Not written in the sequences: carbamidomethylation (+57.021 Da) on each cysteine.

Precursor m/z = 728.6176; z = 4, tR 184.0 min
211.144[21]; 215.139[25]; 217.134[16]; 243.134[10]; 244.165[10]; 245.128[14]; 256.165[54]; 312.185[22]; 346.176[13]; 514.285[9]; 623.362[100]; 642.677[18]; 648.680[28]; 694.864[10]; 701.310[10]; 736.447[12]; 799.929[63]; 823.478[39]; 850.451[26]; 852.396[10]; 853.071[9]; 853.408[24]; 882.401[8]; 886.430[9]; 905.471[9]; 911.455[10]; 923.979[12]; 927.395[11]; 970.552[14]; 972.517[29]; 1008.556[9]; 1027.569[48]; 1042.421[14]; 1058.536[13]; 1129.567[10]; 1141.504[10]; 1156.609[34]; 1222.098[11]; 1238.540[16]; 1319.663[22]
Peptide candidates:
1. GVVVDSGDGVTHICPVYEGFSLPHLTR (prob. 90%)
Theoretical neutral mass: 2910.4334 Da
Intensity explained: 52%
Bond coverage: 9 of 26
Source protein: Actin-related protein 2 (ACTR2, P61160)
Location: 154-180
Observed mass: 2910.441 Da
Residues whose order the peaks leave open: G1-V3, D5-V16, P23-R27
Ions assigned: y5 at 623.362 | y5++ at 312.185 | y6 at 736.447 | y7 at 823.478 | y8 at 970.552 | y9 at 1027.569 | y9++ at 514.285 | y10 at 1156.609 | y11 at 1319.663 | y23+++ at 853.071 | b3 at 256.165 | internal LP at 211.144 | internal LT at 215.139 | y23+++ iso1 at 853.408

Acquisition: The sample analysed here came from Homo sapiens. Conditions of this sample: material: peripheral blood mononuclear cell nuclear extract; treatment: none (nuclear proteome); extract: nuclear extract, FASP digest; method: label-free, SAX fractionation; fraction: SAX pH 4. Precursor fragmentation: HCD.